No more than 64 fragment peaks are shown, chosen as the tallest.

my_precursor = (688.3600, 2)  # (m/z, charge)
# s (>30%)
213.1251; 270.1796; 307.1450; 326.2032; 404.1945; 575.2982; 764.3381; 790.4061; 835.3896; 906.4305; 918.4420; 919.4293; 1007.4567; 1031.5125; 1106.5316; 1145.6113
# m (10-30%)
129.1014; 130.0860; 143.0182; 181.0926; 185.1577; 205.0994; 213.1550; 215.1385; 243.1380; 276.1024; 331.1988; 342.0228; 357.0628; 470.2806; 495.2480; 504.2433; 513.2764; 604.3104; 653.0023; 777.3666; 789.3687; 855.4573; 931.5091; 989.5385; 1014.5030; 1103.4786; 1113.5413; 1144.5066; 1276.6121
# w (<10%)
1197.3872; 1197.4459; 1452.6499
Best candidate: VGLVTAAC[Carbamidomethyl]SLPC[Carbamidomethyl]K (confident, 99%)
Modified residues: carbamidomethylation on C8 and carbamidomethylation on C12; Molecular formula: C58H102N16O18S2; Monoisotopic mass: 1374.6999 Da; Explained intensity: 38%; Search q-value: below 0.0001; Measured neutral mass: 1374.705 Da
Fragment annotation:
  129.1014 a2
  130.0860 y1-NH3
  270.1796 b3
  307.1450 y2
  404.1945 y3
  504.2433 y9^2
  604.3104 y5
  764.3381 y6
  835.3896 y7
  906.4305 y8
  1007.4567 y9
  1106.5316 y10

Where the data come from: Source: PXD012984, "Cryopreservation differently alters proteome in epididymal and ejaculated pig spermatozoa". organism=Sus scrofa domesticus. The study compares the proteome of fresh and frozen-thawed boar spermatozoa taken from the cauda epididymis and from the ejaculate of the same boars, which differ in how well they survive freezing. Four sperm sources (fresh and frozen-thawed, epididymal and ejaculated) were quantified by SWATH with three technical replicates each. Recorded for this sample: material: spermatozoa. Proteolysis was carried out with trypsin. Measurements were performed with TripleTOF 5600 as the instrument.